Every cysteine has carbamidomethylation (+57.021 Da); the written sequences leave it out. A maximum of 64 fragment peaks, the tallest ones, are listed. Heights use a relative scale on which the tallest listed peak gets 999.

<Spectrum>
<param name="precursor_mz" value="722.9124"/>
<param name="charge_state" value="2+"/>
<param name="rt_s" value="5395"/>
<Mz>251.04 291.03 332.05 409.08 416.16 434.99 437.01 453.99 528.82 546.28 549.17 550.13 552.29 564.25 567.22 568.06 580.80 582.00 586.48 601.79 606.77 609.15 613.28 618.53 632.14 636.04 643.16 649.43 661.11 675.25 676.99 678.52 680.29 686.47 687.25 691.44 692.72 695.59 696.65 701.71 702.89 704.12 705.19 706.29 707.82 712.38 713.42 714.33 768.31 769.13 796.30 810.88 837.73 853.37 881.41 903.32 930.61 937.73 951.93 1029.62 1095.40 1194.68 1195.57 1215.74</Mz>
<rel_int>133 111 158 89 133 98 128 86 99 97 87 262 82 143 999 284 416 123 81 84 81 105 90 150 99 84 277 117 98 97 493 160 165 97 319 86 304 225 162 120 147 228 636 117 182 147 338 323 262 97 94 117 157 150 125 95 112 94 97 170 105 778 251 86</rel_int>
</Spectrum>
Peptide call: HIVDVLPIYTFK (90%)
PTMs: none
Calculated monoisotopic mass: 1443.8126 Da
Mass error: -1.6 ppm
Intensity explained: 21%
Bonds covered: 4 of 11
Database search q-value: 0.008
Source protein: Peptidase S1 domain-containing protein (PMACD_LOCUS2484, A0A821N8W3)
Observed mass: 1443.810 Da
Residues the ladder does not order: H1-I2, D4-V5, P7-K12
Labelled peaks:
* 768.31 = y6
* 881.41 = y7
* 1095.40 = y9
* 1194.68 = y10
* 251.04 = b2
* 564.25 = b5
* 332.05 = b3-H2O
* 546.28 = b5-H2O
* 713.42 = parent-H2O^2
* 769.13 = y6 M+1
* 1195.57 = y10 M+1

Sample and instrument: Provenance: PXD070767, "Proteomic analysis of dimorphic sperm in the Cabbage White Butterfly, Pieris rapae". The sample analysed here came from Pieris rapae rapae. The study characterizes the sperm proteome of the Cabbage White butterfly, comparing fertilizing eupyrene sperm with anucleate apyrene sperm. Sperm morphs were separated by panning from wild-caught adult males, pooled three males per biological replicate (six per morph), and analyzed label-free with technical replicates. Recorded for this sample: health: wild-caught adult male. Peptides were produced with trypsin as the protease. Instrument: Orbitrap Fusion Lumos, CID. Expect fragment mass errors of up to 0.5 m/z.